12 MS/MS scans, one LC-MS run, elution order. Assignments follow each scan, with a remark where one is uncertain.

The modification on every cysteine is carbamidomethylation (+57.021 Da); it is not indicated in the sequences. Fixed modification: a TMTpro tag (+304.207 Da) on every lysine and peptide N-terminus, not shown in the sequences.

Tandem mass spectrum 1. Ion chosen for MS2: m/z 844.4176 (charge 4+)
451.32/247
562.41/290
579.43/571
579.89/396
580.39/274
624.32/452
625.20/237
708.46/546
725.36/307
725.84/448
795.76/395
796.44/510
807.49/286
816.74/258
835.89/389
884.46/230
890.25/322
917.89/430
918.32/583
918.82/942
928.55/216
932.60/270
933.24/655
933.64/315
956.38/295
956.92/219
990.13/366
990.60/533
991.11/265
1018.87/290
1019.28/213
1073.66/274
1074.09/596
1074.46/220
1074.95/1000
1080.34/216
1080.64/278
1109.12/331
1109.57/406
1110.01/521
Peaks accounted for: -
Best hit: none found

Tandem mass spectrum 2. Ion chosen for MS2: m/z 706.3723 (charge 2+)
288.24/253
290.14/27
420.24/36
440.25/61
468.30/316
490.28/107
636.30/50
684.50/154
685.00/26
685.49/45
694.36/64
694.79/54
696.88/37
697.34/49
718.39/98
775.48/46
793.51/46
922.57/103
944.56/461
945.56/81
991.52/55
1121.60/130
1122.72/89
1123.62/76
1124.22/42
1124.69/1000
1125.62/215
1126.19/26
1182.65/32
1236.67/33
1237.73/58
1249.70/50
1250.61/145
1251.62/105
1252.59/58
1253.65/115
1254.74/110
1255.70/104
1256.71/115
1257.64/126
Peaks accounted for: {"y2 +DR": 290.14, "y4 +LS": 490.28, "y8": 944.56, "b1 +Y": 468.30, "b4 +LPD": 793.51, "b5 +E": 922.57, "b7 +LS": 1122.72, "b8 +D": 1237.73, "b4-H2O": 775.48, "a1": 440.25, "y8 isotope": 945.56, "b7 isotope": 1123.62}
Best hit: YLPDELSDR
Posterior probability: 55%
Not ruled out: none of these (prob. 45%)

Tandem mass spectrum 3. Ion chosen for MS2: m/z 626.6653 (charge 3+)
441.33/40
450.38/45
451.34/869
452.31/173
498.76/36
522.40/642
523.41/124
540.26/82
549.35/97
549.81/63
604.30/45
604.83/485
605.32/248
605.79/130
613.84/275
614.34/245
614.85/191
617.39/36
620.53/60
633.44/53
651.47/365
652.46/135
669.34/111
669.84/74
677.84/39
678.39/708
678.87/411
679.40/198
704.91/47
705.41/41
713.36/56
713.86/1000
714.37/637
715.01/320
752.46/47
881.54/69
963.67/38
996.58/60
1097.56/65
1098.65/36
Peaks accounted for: -
Best hit: no peptide assigned

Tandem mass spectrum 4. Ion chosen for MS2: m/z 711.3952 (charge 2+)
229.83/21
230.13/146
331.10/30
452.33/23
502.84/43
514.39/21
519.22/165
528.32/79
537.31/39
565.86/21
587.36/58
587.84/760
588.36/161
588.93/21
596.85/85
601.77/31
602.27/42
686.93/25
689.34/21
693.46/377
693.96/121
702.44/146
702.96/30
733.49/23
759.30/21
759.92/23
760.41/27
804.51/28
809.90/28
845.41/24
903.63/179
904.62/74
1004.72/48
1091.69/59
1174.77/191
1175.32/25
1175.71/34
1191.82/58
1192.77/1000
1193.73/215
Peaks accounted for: -
Best hit: not identified

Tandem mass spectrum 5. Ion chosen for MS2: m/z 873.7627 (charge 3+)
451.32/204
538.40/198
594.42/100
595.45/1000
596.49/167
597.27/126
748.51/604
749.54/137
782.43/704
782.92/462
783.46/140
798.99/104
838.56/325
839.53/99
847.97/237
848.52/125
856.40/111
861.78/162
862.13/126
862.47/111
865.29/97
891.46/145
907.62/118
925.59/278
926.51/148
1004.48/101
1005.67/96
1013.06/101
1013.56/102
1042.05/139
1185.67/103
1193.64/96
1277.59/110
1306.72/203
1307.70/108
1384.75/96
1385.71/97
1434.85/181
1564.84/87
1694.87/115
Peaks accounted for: {"y1 +K": 451.32, "y4 +EEM[Oxidation]": 856.40, "b12 2+": 782.43, "y4-H2O": 838.56, "a5": 748.51, "y4-H2O isotope": 839.53}
Best hit: M[Oxidation]GPIGTEADENQTVEEM[Oxidation]K
Posterior probability: 60%
Not ruled out: none of these (prob. 40%)

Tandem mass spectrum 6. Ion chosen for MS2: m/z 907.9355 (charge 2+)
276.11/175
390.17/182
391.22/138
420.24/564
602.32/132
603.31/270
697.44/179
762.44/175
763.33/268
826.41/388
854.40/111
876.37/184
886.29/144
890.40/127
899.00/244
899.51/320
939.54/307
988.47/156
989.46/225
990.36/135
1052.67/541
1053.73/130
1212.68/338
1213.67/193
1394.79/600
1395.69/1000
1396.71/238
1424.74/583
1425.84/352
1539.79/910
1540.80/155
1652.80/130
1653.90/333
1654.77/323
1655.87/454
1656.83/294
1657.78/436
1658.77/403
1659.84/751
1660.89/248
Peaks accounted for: -
Best hit: unidentified

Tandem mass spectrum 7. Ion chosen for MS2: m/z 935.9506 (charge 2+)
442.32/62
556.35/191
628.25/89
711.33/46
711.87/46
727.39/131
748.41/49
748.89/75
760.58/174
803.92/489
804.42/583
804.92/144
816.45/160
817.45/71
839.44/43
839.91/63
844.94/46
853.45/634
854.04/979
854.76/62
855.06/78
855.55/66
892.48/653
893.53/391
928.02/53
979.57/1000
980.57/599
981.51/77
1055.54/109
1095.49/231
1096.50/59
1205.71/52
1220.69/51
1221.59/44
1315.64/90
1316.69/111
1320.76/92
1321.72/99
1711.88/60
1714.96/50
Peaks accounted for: -
Best hit: no peptide assigned

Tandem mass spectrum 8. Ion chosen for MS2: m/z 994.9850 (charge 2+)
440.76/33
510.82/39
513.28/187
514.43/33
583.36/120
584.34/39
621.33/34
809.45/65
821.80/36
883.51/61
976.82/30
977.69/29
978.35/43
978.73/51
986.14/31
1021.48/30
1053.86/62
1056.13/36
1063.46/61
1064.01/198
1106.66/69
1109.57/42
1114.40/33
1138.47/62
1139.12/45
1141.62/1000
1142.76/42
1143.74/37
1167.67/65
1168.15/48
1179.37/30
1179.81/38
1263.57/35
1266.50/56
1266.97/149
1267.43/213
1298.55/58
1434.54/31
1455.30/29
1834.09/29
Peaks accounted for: {"y5": 621.33, "y10": 1106.66, "b6": 883.51, "precursor-H2O 2+": 986.14}
Best hit: FGSTADALVSDDETTR
Posterior probability: 45%
Not ruled out: none of these (prob. 55%)

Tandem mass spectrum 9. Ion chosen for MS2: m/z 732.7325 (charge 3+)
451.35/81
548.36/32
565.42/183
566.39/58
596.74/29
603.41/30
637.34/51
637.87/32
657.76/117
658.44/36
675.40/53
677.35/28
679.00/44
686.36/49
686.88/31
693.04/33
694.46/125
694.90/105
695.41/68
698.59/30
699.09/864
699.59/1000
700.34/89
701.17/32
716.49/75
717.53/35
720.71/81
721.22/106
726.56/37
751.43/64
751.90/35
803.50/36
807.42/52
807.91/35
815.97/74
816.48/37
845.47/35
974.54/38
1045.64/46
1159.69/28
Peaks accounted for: {"y1 +K": 451.35, "y2 +N": 565.42, "y3 +E": 694.46, "b3 +VQA": 603.41, "b4 +L": 716.49, "b5 +E": 845.47, "b6 +E": 974.54, "b7 +A": 1045.64, "b8 +N": 1159.69, "b9 2+ +N": 637.34, "b10 2+ +D": 694.90, "b11 2+ +L": 751.43, "b12 2+ +E": 815.97, "y2-NH3": 548.36, "b4-NH3": 699.59, "y2 isotope": 566.39, "b4 isotope": 717.53}
Best hit: VQALEEANNDLENK selected as M+1
Posterior probability: 90%

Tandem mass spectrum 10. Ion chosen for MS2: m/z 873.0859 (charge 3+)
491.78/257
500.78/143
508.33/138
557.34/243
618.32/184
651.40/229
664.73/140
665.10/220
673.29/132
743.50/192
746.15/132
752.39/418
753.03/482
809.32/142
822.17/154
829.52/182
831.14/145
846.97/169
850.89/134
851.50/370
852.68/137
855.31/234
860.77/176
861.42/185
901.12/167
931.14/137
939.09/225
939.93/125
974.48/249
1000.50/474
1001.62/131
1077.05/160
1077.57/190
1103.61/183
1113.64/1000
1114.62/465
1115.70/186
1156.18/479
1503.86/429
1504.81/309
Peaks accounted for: -
Best hit: unidentified

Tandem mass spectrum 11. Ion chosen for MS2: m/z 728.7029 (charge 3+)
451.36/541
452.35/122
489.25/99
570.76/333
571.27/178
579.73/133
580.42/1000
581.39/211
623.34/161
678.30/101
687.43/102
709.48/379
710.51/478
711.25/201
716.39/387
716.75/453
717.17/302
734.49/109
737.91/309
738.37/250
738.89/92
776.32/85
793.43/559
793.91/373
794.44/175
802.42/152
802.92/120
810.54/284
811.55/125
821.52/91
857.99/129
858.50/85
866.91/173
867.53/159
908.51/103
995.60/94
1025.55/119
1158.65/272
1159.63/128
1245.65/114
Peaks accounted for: -
Best hit: no peptide assigned

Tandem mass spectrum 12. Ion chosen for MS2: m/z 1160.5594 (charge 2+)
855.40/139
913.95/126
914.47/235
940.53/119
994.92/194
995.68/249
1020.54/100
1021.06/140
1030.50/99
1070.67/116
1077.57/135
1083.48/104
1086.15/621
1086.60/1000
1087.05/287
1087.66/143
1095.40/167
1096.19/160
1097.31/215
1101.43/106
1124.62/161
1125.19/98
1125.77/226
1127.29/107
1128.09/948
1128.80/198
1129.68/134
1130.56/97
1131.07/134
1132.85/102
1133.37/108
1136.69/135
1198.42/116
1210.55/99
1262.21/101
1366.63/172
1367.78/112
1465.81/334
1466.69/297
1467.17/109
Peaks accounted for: -
Best hit: none found

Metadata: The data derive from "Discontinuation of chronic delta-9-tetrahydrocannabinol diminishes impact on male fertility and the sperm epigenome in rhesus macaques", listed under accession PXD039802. Organism(s): Macaca mulatta. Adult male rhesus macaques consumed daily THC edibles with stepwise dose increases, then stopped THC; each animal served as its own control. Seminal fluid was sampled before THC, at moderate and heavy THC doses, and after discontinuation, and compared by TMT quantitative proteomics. Sample conditions: run type: fraction series; material: seminal fluid; mixed conditions: pre-THC, moderate THC, heavy THC and post-discontinuation samples plus pooled reference. Peptides were produced with trypsin as the protease. Acquisition was done on Orbitrap Fusion. Expect fragment mass errors of up to 0.5 m/z.